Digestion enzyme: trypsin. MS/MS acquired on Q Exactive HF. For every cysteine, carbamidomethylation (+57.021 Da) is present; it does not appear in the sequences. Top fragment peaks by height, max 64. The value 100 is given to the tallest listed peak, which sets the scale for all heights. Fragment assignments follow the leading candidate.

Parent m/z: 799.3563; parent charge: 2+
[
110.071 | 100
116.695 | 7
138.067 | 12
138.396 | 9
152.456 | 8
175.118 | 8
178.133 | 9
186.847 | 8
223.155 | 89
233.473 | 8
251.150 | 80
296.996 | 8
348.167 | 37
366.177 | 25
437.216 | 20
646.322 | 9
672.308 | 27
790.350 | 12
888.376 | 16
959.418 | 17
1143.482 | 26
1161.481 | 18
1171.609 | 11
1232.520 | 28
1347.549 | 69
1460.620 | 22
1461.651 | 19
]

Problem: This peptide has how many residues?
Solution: Length: 13 residues.

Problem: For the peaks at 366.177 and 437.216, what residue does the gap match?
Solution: The interval measures 71.039 and matches alanine (A), residue mass 71.037.

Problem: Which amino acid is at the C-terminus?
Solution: Arginine (R).

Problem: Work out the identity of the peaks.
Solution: y_1 175.12; y_5 672.31; y_7 888.38; y_8 959.42; y_9 1161.48; y_10 1232.52; y_11 1347.55; y_12 1460.62; b_2 251.15; b_3 366.18; b_4 437.22; y_9-H2O 1143.48; b_3-H2O 348.17; a_2 223.16; precursor-H2O²⁺ 790.35; H immonium 110.07

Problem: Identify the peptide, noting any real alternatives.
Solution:
- HLDAW(ox)ATDYNGYR, probability 0.90

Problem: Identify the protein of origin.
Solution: Jacalin-type lectin domain-containing protein (ASPBRDRAFT_59581, A0A1L9U538), residues 31 to 43.